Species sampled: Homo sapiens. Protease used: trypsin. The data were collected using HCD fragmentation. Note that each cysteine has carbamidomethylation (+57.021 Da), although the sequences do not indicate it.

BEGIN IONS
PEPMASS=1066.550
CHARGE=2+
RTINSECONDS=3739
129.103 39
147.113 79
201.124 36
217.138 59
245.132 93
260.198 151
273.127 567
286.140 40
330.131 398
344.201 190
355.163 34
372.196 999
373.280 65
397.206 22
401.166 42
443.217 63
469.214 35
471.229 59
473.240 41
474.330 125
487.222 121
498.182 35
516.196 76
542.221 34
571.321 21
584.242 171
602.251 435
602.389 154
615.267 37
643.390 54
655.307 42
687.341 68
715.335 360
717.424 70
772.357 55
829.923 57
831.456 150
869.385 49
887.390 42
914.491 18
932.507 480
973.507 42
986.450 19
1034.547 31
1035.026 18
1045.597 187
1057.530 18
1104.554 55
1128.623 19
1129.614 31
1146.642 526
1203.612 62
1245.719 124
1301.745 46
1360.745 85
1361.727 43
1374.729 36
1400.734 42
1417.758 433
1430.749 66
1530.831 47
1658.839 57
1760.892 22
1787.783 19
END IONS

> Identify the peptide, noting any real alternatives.
MIQDGK(+42.01)GDVTITNDGATILK (prob. 0.90) or (+42.01)-MIQDGKGDVTITNDGATILK (prob. 0.10)

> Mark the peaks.
147.113 y1
260.198 y2
373.280 y3
474.330 y4
602.389 y6
717.424 y7
831.456 y8
932.507 y9
1045.597 y10
1146.642 y11
1245.719 y12
1360.745 y13
1417.758 y14
245.132 b2
715.335 b6
772.357 b7
887.390 b8
986.450 b9
129.103 y1-H2O
914.491 y9-H2O
1128.623 y11-H2O
1129.614 y11-NH3
1400.734 y14-NH3
869.385 b8-H2O
217.138 a2
1057.530 prec-H2O(2+)
201.124 internal VT